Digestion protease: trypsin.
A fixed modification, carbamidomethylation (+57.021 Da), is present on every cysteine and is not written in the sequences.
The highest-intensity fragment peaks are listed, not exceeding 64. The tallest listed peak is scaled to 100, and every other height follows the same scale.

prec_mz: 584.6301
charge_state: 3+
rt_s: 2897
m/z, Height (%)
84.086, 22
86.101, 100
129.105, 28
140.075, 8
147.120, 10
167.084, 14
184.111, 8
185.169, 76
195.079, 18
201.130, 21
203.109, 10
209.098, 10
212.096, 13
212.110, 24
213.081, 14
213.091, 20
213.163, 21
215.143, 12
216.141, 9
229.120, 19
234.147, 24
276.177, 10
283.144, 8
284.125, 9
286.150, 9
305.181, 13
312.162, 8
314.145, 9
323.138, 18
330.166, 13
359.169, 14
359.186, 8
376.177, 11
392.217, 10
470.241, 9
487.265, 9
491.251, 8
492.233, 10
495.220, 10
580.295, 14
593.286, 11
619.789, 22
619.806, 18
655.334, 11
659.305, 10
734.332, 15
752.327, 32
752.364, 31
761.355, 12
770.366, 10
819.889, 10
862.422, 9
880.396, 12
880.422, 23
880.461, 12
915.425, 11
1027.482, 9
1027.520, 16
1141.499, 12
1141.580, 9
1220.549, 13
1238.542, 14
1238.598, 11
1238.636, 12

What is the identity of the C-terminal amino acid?
K = lysine.

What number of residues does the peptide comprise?
17 residues in total.

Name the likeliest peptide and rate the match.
{"IVETAPNFKGDTSSASK": "99%"}

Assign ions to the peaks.
185.169 = a2, 213.163 = b2, 234.147 = y2, 305.181 = y3, 330.166 = internal-VET, 359.169 = internal-PNF, 392.217 = y4, 487.265 = internal-PNFK, 580.295 = y6, 619.806 = y12²⁺, 655.334 = y13²⁺, 734.332 = y8-H2O, 752.327 = y8, 761.355 = y15-H2O²⁺, 770.366 = y15²⁺, 819.889 = y16²⁺, 862.422 = y9-H2O, 880.422 = y9, 1027.520 = y10, 1238.598 = y12

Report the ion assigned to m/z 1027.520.
m/z 1027.520 is identified as y10, representing the last 10 residues (FKGDTSSASK), charge 1+.

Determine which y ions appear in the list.
y2, y3, y4, y6, y8, y9, y10, y12, y13, y15 and y16.

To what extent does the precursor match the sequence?
Computed m/z 584.6319, giving -3.0 ppm error.